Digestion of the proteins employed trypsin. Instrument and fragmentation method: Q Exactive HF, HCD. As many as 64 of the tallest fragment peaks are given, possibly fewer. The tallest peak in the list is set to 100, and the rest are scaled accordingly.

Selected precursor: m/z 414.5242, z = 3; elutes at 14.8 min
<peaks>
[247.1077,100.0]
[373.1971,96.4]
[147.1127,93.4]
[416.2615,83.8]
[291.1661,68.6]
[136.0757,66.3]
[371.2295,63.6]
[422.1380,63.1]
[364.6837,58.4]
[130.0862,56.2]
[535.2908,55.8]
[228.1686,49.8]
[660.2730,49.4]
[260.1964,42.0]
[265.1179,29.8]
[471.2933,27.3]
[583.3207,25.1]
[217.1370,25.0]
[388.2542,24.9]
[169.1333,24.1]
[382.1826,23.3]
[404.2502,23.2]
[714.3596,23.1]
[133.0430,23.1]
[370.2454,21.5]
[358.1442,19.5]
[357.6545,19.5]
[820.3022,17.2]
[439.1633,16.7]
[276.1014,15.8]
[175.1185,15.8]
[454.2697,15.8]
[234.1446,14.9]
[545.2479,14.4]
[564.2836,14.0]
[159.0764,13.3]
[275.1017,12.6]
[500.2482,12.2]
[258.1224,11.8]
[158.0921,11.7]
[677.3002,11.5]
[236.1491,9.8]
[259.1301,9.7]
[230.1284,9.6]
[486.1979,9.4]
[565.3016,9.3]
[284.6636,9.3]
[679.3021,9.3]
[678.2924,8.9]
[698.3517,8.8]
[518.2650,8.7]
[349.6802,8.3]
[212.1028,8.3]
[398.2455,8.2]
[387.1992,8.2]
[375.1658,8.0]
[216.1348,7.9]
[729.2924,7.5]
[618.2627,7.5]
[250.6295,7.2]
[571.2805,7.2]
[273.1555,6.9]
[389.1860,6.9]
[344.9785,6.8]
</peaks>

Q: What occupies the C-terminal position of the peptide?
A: Lysine, i.e. K.

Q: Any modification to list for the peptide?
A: Yes - carbamidomethylation on C6.

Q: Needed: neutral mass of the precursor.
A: 1240.551 Da; that is (m/z − 1.00728) times 3.

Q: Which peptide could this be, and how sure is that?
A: ENRYDC[Carbamidomethyl]LGSK [near certain, 99%]

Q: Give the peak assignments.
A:
| m/z | ion |
|---|---|
| 130.0862 | y1-NH3 |
| 133.0430 | imm. C(cam) |
| 136.0757 | imm. Y |
| 147.1127 | y1 |
| 216.1348 | y2-H2O |
| 234.1446 | y2 |
| 273.1555 | y3-H2O |
| 291.1661 | y3 |
| 382.1826 | b3-H2O |
| 404.2502 | y4 |
| 545.2479 | b4-H2O |
| 564.2836 | y5 |
| 660.2730 | b5-H2O |
| 679.3021 | y6 |
| 820.3022 | b6-H2O |

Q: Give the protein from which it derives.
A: Outer dense fiber protein 1 (ODF1, A0A3Q2L7U0), residues 155 to 164.

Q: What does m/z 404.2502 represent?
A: m/z 404.2502 is y4: the last 4 residues (LGSK), charge 1+.